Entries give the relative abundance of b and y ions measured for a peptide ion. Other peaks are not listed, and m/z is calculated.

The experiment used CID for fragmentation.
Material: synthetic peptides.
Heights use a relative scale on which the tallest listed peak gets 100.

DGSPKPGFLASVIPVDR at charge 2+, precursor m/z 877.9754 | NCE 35
<peak mz="486.27" i="21"/> [y(4)+];
<peak mz="599.35" i="7"/> [y(5)+];
<peak mz="635.86" i="6"/> [y(12)++];
<peak mz="698.42" i="3"/> [y(6)+];
<peak mz="699.91" i="3"/> [y(13)++];
<peak mz="748.44" i="25"/> [y(14)++];
<peak mz="785.45" i="10"/> [y(7)+];
<peak mz="786.38" i="2"/> [b(8)+];
<peak mz="791.95" i="6"/> [y(15)++];
<peak mz="820.46" i="59"/> [y(16)++];
<peak mz="856.49" i="12"/> [y(8)+];
<peak mz="899.46" i="1"/> [b(9)+];
<peak mz="969.57" i="11"/> [y(9)+];
<peak mz="970.50" i="2"/> [b(10)+];
<peak mz="1116.64" i="3"/> [y(10)+];
<peak mz="1156.60" i="3"/> [b(12)+];
<peak mz="1173.66" i="5"/> [y(11)+];
<peak mz="1269.68" i="15"/> [b(13)+];
<peak mz="1270.72" i="100"/> [y(12)+];
<peak mz="1398.81" i="2"/> [y(13)+];
<peak mz="1465.80" i="2"/> [b(15)+];
<peak mz="1495.86" i="1"/> [y(14)+];
<peak mz="1580.83" i="12"/> [b(16)+]

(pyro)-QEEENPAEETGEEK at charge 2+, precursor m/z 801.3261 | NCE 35
<peak mz="241.08" i="4"/> [b(2)+];
<peak mz="276.16" i="4"/> [y(2)+];
<peak mz="370.12" i="8"/> [b(3)+];
<peak mz="405.20" i="2"/> [y(3)+];
<peak mz="462.22" i="17"/> [y(4)+];
<peak mz="495.22" i="1"/> [y(9)++];
<peak mz="499.17" i="13"/> [b(4)+];
<peak mz="552.25" i="2"/> [y(10)++];
<peak mz="563.27" i="22"/> [y(5)+];
<peak mz="613.21" i="27"/> [b(5)+];
<peak mz="616.77" i="4"/> [y(11)++];
<peak mz="681.29" i="10"/> [y(12)++];
<peak mz="692.31" i="44"/> [y(6)+];
<peak mz="710.26" i="7"/> [b(6)+];
<peak mz="781.30" i="17"/> [b(7)+];
<peak mz="821.35" i="23"/> [y(7)+];
<peak mz="892.39" i="6"/> [y(8)+];
<peak mz="910.34" i="31"/> [b(8)+];
<peak mz="989.44" i="100"/> [y(9)+];
<peak mz="1039.39" i="12"/> [b(9)+];
<peak mz="1103.49" i="23"/> [y(10)+];
<peak mz="1140.43" i="15"/> [b(10)+];
<peak mz="1197.45" i="1"/> [b(11)+];
<peak mz="1326.50" i="6"/> [b(12)+];
<peak mz="1455.54" i="5"/> [b(13)+]

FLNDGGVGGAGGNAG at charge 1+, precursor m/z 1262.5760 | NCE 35
<peak mz="446.20" i="2"/> [y(6)+];
<peak mz="490.23" i="1"/> [b(4)+];
<peak mz="503.22" i="4"/> [y(7)+];
<peak mz="560.24" i="39"/> [y(8)+];
<peak mz="604.27" i="1"/> [b(6)+];
<peak mz="659.31" i="12"/> [y(9)+];
<peak mz="703.34" i="7"/> [b(7)+];
<peak mz="716.33" i="13"/> [y(10)+];
<peak mz="760.36" i="6"/> [b(8)+];
<peak mz="773.35" i="35"/> [y(11)+];
<peak mz="817.38" i="7"/> [b(9)+];
<peak mz="888.38" i="39"/> [y(12)+];
<peak mz="945.44" i="10"/> [b(11)+];
<peak mz="1002.42" i="47"/> [y(13)+];
<peak mz="1115.51" i="3"/> [y(14)+];
<peak mz="1116.51" i="45"/> [b(13)+];
<peak mz="1187.54" i="100"/> [b(14)+]

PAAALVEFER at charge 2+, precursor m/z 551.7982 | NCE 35
<peak mz="169.10" i="12"/> [b(2)+];
<peak mz="175.12" i="4"/> [y(1)+];
<peak mz="240.13" i="26"/> [b(3)+];
<peak mz="304.16" i="4"/> [y(2)+];
<peak mz="311.17" i="35"/> [b(4)+];
<peak mz="396.72" i="16"/> [y(6)++];
<peak mz="424.26" i="47"/> [b(5)+];
<peak mz="451.23" i="19"/> [y(3)+];
<peak mz="523.32" i="96"/> [b(6)+];
<peak mz="580.27" i="54"/> [y(4)+];
<peak mz="652.37" i="11"/> [b(7)+];
<peak mz="679.34" i="100"/> [y(5)+];
<peak mz="792.43" i="63"/> [y(6)+];
<peak mz="799.43" i="4"/> [b(8)+];
<peak mz="863.46" i="32"/> [y(7)+];
<peak mz="928.48" i="5"/> [b(9)+];
<peak mz="934.50" i="61"/> [y(8)+];
<peak mz="1005.54" i="14"/> [y(9)+]

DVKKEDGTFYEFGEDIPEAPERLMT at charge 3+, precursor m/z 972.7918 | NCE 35
<peak mz="520.29" i="2"/> [y(4)+];
<peak mz="522.26" i="10"/> [y(9)++];
<peak mz="600.34" i="2"/> [b(5)+];
<peak mz="656.81" i="1"/> [b(11)++];
<peak mz="715.36" i="7"/> [b(6)+];
<peak mz="730.34" i="4"/> [b(12)++];
<peak mz="746.39" i="26"/> [y(6)+];
<peak mz="802.88" i="2"/> [y(14)++];
<peak mz="817.42" i="14"/> [y(7)+];
<peak mz="823.37" i="7"/> [b(14)++];
<peak mz="867.41" i="1"/> [y(15)++];
<peak mz="873.43" i="4"/> [b(8)+];
<peak mz="880.89" i="38"/> [b(15)++];
<peak mz="937.43" i="71"/> [b(16)++];
<peak mz="946.47" i="5"/> [y(8)+];
<peak mz="948.94" i="2"/> [y(16)++];
<peak mz="1020.50" i="3"/> [b(9)+];
<peak mz="1022.47" i="1"/> [y(17)++];
<peak mz="1043.52" i="100"/> [y(9)+];
<peak mz="1050.48" i="17"/> [b(18)++];
<peak mz="1073.00" i="2"/> [y(18)++];
<peak mz="1085.99" i="21"/> [b(19)++];
<peak mz="1101.51" i="5"/> [y(19)++];
<peak mz="1156.60" i="10"/> [y(10)+];
<peak mz="1159.02" i="2"/> [y(20)++];
<peak mz="1183.56" i="3"/> [b(10)+];
<peak mz="1199.04" i="1"/> [b(21)++];
<peak mz="1271.63" i="5"/> [y(11)+];
<peak mz="1277.09" i="2"/> [b(22)++];
<peak mz="1287.59" i="10"/> [y(22)++];
<peak mz="1312.61" i="5"/> [b(11)+];
<peak mz="1333.63" i="5"/> [b(23)++];
<peak mz="1399.15" i="2"/> [b(24)++];
<peak mz="1400.67" i="2"/> [y(12)+];
<peak mz="1457.69" i="4"/> [y(13)+];
<peak mz="1459.67" i="2"/> [b(12)+];
<peak mz="1604.76" i="2"/> [y(14)+];
<peak mz="1873.85" i="4"/> [b(16)+]